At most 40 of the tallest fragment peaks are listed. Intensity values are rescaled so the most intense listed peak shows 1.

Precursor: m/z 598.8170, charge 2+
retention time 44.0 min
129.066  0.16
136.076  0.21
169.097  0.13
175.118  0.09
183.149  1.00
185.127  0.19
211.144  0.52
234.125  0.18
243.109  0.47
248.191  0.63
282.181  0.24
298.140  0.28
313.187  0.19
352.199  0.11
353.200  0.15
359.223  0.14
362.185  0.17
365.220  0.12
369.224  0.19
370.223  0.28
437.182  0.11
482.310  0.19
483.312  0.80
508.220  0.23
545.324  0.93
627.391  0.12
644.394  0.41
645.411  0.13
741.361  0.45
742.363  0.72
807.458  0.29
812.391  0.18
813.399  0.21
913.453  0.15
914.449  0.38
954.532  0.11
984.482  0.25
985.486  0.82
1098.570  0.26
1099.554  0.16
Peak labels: 248.191: y2 +PK[+4.0251], 545.324: y5 +PAE, 644.394: y6 +V, 807.458: y7 +Y, 954.532: y8 +F, 129.066: b2 +AG, 243.109: b3 +N, 359.223: y3-H2O, 298.140: PAE internal, 136.076: Y immonium
Assignment: AGNFYVPAEPK[+4.0251] - secure, 99%
Modified residues: a SILAC label on K11
Chemical formula: C56H77[2H]4N13O16
Monoisotopic mass: 1195.6175 Da
Precursor error: +1.6 ppm
Share of listed intensity explained: 29%
Bond coverage: 6 of 10
Protein: Large ribosomal subunit protein uL30 (RPL7, P18124)
Taxon: Homo sapiens
Order not shown by the fragments: A1-G2, P7-E9, P10-K11

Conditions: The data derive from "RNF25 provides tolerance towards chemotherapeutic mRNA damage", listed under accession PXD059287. The material is from Homo sapiens. Conditions of this sample: strain: HAP1; material: cells; dose: 5 µM; time: 4 hours; extract: diGly (ubiquitin remnant) peptide enrichment. The digesting enzyme was trypsin. Recorded with HCD fragmentation (instrument: Q Exactive Plus).